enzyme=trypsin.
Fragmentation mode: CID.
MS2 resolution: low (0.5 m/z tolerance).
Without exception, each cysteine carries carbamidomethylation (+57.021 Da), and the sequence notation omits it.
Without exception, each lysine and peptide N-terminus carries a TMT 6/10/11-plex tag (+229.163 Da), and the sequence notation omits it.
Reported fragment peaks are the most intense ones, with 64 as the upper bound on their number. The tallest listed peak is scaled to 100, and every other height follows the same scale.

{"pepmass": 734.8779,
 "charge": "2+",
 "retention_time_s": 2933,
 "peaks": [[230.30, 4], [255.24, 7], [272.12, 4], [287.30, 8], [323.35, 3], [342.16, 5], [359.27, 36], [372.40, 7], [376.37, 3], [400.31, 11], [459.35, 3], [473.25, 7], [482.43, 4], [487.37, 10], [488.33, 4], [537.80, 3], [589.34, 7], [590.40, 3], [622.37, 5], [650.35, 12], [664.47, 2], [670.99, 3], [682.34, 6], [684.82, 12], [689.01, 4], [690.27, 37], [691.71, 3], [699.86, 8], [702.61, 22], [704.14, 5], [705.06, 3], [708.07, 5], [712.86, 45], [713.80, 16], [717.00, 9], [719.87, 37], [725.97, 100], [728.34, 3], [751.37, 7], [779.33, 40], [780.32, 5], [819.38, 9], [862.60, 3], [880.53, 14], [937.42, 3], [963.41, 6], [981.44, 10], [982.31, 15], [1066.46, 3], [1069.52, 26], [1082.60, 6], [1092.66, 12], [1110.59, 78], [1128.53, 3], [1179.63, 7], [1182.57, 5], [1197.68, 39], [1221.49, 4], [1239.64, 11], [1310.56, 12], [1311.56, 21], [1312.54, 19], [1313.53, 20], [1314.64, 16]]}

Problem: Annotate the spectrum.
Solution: 272.12 is y2+ +PR; 359.27 is y3+ +S; 488.33 is y4+ +E; 589.34 is y5+ +T; 690.27 is y6+ +T; 819.38 is y7+ +E; 982.31 is y8+ +Y; 1069.52 is y9+ +S; 1182.57 is y10+ +L; 287.30 is b1+ +G; 400.31 is b2+ +L; 487.37 is b3+ +S; 650.35 is b4+ +Y; 779.33 is b5+ +E; 880.53 is b6+ +T; 981.44 is b7+ +T; 1110.59 is b8+ +E; 1197.68 is b9+ +S; 255.24 is y2-NH3+; 342.16 is y3-NH3+; 862.60 is b6-H2O+; 1092.66 is b8-H2O+; 1179.63 is b9-H2O+; 372.40 is a2+; 459.35 is a3+; 622.37 is a4+; 1082.60 is a8+; 725.97 is parent-H2O++; 590.40 is y5+ M+1; 780.32 is b5+ M+1

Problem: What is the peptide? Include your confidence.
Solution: GLSYETTESPR, 0.99

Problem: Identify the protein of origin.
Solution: Reticulon-1 (Rtn1, Q8K0T0), residues 365 to 375.

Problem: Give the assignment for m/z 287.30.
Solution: m/z 287.30 = b1+; the first residue (G), charge 1+.

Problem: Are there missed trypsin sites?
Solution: No site was missed.

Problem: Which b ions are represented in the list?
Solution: b1, b2, b3, b4, b5, b6, b7, b8 and b9.